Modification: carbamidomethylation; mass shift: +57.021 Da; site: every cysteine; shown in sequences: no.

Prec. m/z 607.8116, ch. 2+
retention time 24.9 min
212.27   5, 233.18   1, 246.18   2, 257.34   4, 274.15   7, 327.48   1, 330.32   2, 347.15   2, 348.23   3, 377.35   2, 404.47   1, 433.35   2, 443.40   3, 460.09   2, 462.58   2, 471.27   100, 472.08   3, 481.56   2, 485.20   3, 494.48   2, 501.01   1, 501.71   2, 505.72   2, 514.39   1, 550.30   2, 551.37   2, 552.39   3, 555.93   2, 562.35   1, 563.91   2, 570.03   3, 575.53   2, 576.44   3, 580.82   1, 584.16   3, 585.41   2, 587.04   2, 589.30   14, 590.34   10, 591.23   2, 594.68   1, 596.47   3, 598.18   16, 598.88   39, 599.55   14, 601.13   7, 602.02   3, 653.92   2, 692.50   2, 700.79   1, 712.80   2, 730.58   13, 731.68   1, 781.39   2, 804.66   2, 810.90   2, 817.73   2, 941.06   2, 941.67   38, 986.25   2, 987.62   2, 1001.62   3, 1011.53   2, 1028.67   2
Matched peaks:
274.15,b2
471.27,y10(2+)
485.20,b4
576.44,y6
598.88,precursor-H2O(2+)
730.58,y8
731.68,y8 M+1
941.67,y10
Plausible peptides:
1) WSPNPGATSIGK 99%
Formula: C54H83N15O17
Calculated mass: 1213.6091 Da
Error: -0.4 ppm
Observed mass: 1213.609 Da
Residues the ladder does not order: W1-S2, P3-N4, P5-G6, A7-K12

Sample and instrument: Conditions of this sample: organism: Glycine max. Cleavage enzyme: trypsin. The mass spectrometer was LTQ Orbitrap. Fragment m/z values are accurate only to about 0.5.